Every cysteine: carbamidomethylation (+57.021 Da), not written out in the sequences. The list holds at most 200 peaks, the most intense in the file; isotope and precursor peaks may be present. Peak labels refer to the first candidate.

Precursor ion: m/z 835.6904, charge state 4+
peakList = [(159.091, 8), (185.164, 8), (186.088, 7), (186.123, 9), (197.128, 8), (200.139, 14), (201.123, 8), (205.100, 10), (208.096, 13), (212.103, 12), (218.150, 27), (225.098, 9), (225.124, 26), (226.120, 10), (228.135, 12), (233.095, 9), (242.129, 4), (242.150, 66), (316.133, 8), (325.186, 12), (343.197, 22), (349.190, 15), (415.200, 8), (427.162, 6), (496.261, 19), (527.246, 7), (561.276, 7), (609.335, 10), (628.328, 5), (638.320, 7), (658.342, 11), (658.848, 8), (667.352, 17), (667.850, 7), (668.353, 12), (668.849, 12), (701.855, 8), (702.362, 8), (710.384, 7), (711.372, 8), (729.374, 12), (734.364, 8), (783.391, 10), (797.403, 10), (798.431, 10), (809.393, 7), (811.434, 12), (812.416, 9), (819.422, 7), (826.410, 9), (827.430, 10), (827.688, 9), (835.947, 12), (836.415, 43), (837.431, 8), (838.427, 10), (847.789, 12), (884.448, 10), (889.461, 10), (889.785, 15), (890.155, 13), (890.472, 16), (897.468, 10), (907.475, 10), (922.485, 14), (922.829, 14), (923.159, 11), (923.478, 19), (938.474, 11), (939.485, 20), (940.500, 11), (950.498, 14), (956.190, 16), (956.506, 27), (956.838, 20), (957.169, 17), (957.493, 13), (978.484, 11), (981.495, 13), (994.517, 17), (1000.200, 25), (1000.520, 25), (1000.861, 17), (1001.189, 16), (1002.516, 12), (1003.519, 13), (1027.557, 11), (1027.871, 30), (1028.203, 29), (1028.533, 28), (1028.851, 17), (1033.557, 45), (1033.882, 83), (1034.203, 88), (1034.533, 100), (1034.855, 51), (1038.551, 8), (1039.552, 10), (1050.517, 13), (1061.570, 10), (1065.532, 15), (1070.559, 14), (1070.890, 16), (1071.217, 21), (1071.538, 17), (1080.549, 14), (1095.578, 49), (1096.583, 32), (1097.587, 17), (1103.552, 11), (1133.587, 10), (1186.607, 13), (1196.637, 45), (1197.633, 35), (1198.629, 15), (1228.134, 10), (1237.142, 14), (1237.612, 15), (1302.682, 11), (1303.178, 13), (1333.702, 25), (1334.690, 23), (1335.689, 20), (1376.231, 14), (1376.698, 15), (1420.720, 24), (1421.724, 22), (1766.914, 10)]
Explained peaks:
m/z 218.150: y2
m/z 349.190: y3
m/z 496.261: y4
m/z 609.335: y5
m/z 710.384: y6
m/z 811.434: y7
m/z 939.485: y8
m/z 1038.551: y9
m/z 1095.578: y10
m/z 1196.637: y11
m/z 1333.702: y12
m/z 667.352: y12(2+)
m/z 1420.720: y13
m/z 889.461: y23(3+)
m/z 922.485: y24(3+)
m/z 956.190: y25(3+)
m/z 1033.557: y27(3+)
m/z 242.150: b2
m/z 343.197: b3
m/z 200.139: y2-H2O
m/z 201.123: y2-NH3
m/z 658.342: y12-H2O(2+)
m/z 701.855: y13-H2O(2+)
m/z 702.362: y13-NH3(2+)
m/z 1003.519: y18-H2O(2+)
m/z 225.124: b2-NH3
m/z 325.186: b3-H2O
m/z 658.848: y12-H2O(2+) 13C
m/z 667.850: y12(2+) 13C
m/z 668.353: y12(2+) 13C2
m/z 668.849: y12(2+) 13C3
m/z 1039.552: y9 13C
m/z 1096.583: y10 13C
m/z 1097.587: y10 13C2
m/z 1197.633: y11 13C
m/z 1198.629: y11 13C2
m/z 1421.724: y13 13C
Putative IDs:
1) LQTMTVQFNRPFLMVISHTGVQTTLFMAK (almost certain)
Mods: none | Formula: C151H243N39O40S3 | Calculated monoisotopic mass: 3338.7342 Da | Matched intensity: 33% | Bonds covered: 17 of 28 | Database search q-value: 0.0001 | Protein's organism: Mus musculus | Measured neutral mass: 3338.732 Da | Order not fixed by the main ion series: L1-Q2, Q7-I16, A28-K29

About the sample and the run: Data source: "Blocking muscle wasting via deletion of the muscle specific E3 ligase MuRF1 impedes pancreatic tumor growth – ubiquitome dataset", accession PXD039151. The sample comes from Mus musculus. Digestion was done with trypsin. Spectra were acquired by HCD fragmentation; the instrument was Orbitrap Fusion Lumos.